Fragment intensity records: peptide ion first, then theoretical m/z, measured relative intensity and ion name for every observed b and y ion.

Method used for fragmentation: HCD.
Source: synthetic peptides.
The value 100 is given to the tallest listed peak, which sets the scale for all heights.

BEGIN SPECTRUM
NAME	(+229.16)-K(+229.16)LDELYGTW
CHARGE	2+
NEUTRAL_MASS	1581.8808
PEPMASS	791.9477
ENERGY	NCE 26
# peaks
205.097=11 "y1"
306.145=11 "y2"
363.166=2 "y3"
472.794=16 "b4 2+"
526.230=4 "y4"
529.337=37 "b5 2+"
587.428=4 "b1"
610.868=67 "b6 2+"
639.379=45 "b7 2+"
689.903=100 "b8 2+"
700.512=2 "b2"
768.356=2 "y6"
815.539=12 "b3"
944.582=10 "b4"
1057.666=19 "b5"
1220.729=14 "b6"
1277.751=11 "b7"
1378.798=5 "b8"
END SPECTRUM

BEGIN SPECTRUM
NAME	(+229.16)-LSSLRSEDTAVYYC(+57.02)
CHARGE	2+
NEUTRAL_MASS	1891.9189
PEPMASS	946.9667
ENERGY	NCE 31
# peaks
179.048=78 "y1"
342.112=90 "y2"
343.254=18 "b1"
430.286=5 "b2"
501.793=8 "b7 2+"
505.175=25 "y3"
517.318=3 "b3"
559.306=75 "b8 2+"
604.244=3 "y4"
609.830=10 "b9 2+"
630.402=2 "b4"
645.349=43 "b10 2+"
694.883=97 "b11 2+"
776.414=100 "b12 2+"
786.503=4 "b5"
857.946=39 "b13 2+"
1002.578=2 "b7"
1117.605=9 "b8"
1218.653=2 "b9"
1289.690=6 "b10"
1388.758=11 "b11"
1550.679=1 "y13"
1551.822=5 "b12"
END SPECTRUM

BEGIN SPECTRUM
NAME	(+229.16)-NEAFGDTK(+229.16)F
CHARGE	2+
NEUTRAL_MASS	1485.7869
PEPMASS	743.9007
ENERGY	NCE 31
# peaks
344.213=26 "b1"
472.258=3 "y6 2+"
473.256=52 "b2"
523.344=14 "y2"
544.293=43 "b3"
624.392=100 "y3"
661.361=45 "b8 2+"
691.361=24 "b4"
739.419=9 "y4"
748.383=8 "b5"
796.440=31 "y5"
863.410=75 "b6"
943.509=25 "y6"
964.457=6 "b7"
1014.546=28 "y7"
1143.588=13 "y8"
END SPECTRUM

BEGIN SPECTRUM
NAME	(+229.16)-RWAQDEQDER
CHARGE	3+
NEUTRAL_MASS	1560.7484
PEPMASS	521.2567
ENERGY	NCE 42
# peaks
175.119=37 "y1"
193.639=6 "b1 2+"
286.679=2 "b2 2+"
304.162=100 "y2"
322.198=3 "b3 2+"
386.227=6 "b4 2+"
386.271=5 "b1"
419.188=5 "y3"
443.740=52 "b5 2+"
508.262=13 "b6 2+"
547.247=5 "y4"
572.291=7 "b7 2+"
629.804=22 "b8 2+"
643.388=3 "b3"
676.290=9 "y5"
694.326=2 "b9 2+"
771.446=1 "b4"
791.317=5 "y6"
886.473=2 "b5"
919.375=1 "y7"
990.412=2 "y8"
1015.516=1 "b6"
END SPECTRUM

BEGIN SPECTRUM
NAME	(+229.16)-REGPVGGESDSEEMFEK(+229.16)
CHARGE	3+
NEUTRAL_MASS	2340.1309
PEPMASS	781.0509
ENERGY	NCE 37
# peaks
286.671=4 "b3 2+"
326.697=3 "y3 2+"
335.198=3 "b4 2+"
376.276=67 "y1"
384.732=6 "b5 2+"
386.271=4 "b1"
413.243=3 "b6 2+"
441.753=6 "b7 2+"
505.318=57 "y2"
506.275=12 "b8 2+"
515.314=3 "b2"
549.791=8 "b9 2+"
572.335=4 "b3"
607.304=100 "b10 2+"
650.820=15 "b11 2+"
652.387=67 "y3"
715.341=38 "b12 2+"
779.863=46 "b13 2+"
783.427=35 "y4"
825.478=3 "b6"
836.882=3 "y13 2+"
845.383=11 "b14 2+"
912.470=22 "y5"
918.917=4 "b15 2+"
1011.542=7 "b8"
1041.512=8 "y6"
1128.544=15 "y7"
1213.601=12 "b10"
1243.571=4 "y8"
1300.633=3 "b11"
1330.603=3 "y9"
1558.718=5 "b13"
END SPECTRUM

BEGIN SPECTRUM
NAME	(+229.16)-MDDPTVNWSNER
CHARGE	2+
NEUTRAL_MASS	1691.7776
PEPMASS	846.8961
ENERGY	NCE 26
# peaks
175.119=9 "y1"
361.211=6 "b1"
476.238=25 "b2"
505.237=2 "y4"
591.265=100 "b3"
691.316=2 "y5"
789.365=3 "b5"
805.359=4 "y6"
888.433=6 "b6"
904.427=2 "y7"
1002.476=5 "b7"
1102.528=95 "y9"
1188.556=3 "b8"
1217.555=16 "y10"
1332.582=5 "y11"
1518.673=5 "b11"
END SPECTRUM

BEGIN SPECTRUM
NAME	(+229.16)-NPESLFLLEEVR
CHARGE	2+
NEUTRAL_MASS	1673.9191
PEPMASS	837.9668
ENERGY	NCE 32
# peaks
175.119=25 "y1"
274.187=44 "y2"
344.213=100 "b1"
403.230=14 "y3"
441.266=2 "b2"
532.273=4 "y4"
570.308=12 "b3"
645.357=5 "y5"
657.341=8 "b4"
666.364=2 "y11 2+"
758.441=6 "y6"
770.425=15 "b5"
905.509=8 "y7"
917.493=18 "b6"
1018.593=5 "y8"
1030.577=17 "b7"
1105.625=13 "y9"
1143.661=8 "b8"
1234.668=3 "y10"
1272.704=8 "b9"
1331.721=59 "y11"
1401.746=13 "b10"
1500.815=4 "b11"
END SPECTRUM

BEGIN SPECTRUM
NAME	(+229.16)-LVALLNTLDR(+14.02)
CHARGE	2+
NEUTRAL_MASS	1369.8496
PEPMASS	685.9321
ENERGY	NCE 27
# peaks
189.135=100 "y1"
343.254=55 "b1"
442.323=36 "b2"
513.360=16 "b3"
626.444=20 "b4"
632.336=11 "y5"
739.528=15 "b5"
745.420=13 "y6"
853.571=6 "b6"
858.504=9 "y7"
929.541=26 "y8"
1028.610=26 "y9"
1182.729=44 "b9"
END SPECTRUM

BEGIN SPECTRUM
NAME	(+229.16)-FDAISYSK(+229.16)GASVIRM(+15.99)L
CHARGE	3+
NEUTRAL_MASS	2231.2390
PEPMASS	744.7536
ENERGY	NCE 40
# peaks
132.102=4 "y1"
279.137=4 "y2"
377.239=25 "b1"
492.266=100 "b2"
563.303=55 "b3"
647.391=2 "y5"
676.387=34 "b4"
685.890=10 "b8 2+"
714.400=11 "b9 2+"
735.421=5 "y11 2+"
749.919=18 "b10 2+"
763.419=20 "b5"
778.937=3 "y12 2+"
793.435=41 "b11 2+"
842.969=22 "b12 2+"
899.511=15 "b13 2+"
926.482=7 "b6"
1013.514=7 "b7"
1856.015=4 "y15"
END SPECTRUM

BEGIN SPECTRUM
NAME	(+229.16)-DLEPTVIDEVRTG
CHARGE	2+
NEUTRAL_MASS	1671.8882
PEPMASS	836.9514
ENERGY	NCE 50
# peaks
177.087=5 "y2"
333.188=6 "y3"
345.197=100 "b1"
432.257=16 "y4"
458.281=22 "b2"
561.299=10 "y5"
587.324=37 "b3"
684.377=5 "b4"
785.424=8 "b5"
884.493=2 "b6"
1086.579=2 "y10"
END SPECTRUM

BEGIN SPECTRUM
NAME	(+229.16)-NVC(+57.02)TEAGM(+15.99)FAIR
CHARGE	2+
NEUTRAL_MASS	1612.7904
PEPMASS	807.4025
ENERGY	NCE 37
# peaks
175.119=90 "y1"
288.203=10 "y2"
344.213=100 "b1"
359.240=12 "y3"
443.282=47 "b2"
506.309=19 "y4"
603.312=32 "b3"
704.360=21 "b4"
781.403=5 "y7"
833.402=53 "b5"
904.440=30 "b6"
910.445=3 "y8"
961.461=55 "b7"
1011.493=2 "y9"
1108.496=24 "b8"
1171.523=2 "y10"
1255.565=4 "b9"
1270.592=3 "y11"
END SPECTRUM

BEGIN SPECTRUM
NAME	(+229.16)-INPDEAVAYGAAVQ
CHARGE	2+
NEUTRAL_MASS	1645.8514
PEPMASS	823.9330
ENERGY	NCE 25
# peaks
147.076=59 "y1"
246.145=71 "y2"
317.182=15 "y3"
343.254=3 "b1"
388.219=6 "y4"
445.241=12 "y5"
457.297=9 "b2"
608.304=15 "y6"
669.377=6 "b4"
679.341=6 "y7"
798.419=12 "b5"
869.457=32 "b6"
968.525=71 "b7"
1039.562=100 "b8"
1202.625=32 "b9"
1259.647=12 "b10"
1330.684=32 "b11"
1401.721=44 "b12"
1500.790=12 "b13"
END SPECTRUM